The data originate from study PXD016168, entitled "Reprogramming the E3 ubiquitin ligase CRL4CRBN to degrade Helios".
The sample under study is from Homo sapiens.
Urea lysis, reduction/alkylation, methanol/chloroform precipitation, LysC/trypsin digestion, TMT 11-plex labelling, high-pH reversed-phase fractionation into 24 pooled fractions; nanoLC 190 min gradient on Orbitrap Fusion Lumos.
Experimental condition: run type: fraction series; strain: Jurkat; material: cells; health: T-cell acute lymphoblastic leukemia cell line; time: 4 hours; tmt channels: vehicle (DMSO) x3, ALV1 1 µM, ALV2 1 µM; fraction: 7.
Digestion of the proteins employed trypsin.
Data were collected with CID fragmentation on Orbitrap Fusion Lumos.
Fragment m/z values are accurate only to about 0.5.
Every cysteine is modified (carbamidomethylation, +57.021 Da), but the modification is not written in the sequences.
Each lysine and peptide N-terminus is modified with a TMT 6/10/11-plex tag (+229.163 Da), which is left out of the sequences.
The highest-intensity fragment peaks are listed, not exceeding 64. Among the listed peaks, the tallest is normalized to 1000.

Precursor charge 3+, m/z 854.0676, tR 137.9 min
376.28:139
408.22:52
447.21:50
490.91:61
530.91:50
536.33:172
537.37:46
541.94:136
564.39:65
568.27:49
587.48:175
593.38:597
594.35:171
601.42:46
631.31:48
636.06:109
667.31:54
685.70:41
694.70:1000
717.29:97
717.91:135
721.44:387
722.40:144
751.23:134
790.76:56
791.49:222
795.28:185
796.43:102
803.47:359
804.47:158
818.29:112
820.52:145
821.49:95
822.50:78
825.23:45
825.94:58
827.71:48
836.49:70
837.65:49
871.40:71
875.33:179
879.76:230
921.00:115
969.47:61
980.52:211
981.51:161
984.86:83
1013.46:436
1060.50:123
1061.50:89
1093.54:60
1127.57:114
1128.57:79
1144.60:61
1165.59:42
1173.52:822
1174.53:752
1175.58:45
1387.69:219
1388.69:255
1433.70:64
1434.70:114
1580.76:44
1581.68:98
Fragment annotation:
* 376.28 = y1
* 447.21 = b2
* 490.91 = y6^2
* 536.33 = y2
* 537.37 = y2 iso1
* 564.39 = y7^2
* 587.48 = b9^2
* 593.38 = y3
* 594.35 = y3 iso1
* 631.31 = b4
* 636.06 = b10^2
* 694.70 = y9^2
* 717.29 = b11^2
* 721.44 = y4
* 722.40 = y4 iso1
* 751.23 = y10^2
* 803.47 = b6
* 804.47 = b6 iso1
* 820.52 = y5
* 821.49 = y5 iso1
* 879.76 = y12^2
* 980.52 = y6
* 981.51 = y6 iso1
* 984.86 = b15^2
* 1060.50 = b8
* 1061.50 = b8 iso1
* 1127.57 = y7
* 1173.52 = b9
* 1174.53 = b9 iso1
* 1387.69 = y9
* 1433.70 = b11
* 1580.76 = b12
Likeliest peptide: GCPSGDPCLPYFCVQGCK
Probability: 0.99
Modified residues: only the fixed ones | Theoretical neutral mass: 2559.1784 Da | Matched intensity: 69% | Cleavages seen: 13 of 17 | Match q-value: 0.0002 | Source protein: Reversion-inducing cysteine-rich protein with Kazal motifs (RECK, O95980) | Location: 511-528 | Protein's organism: Homo sapiens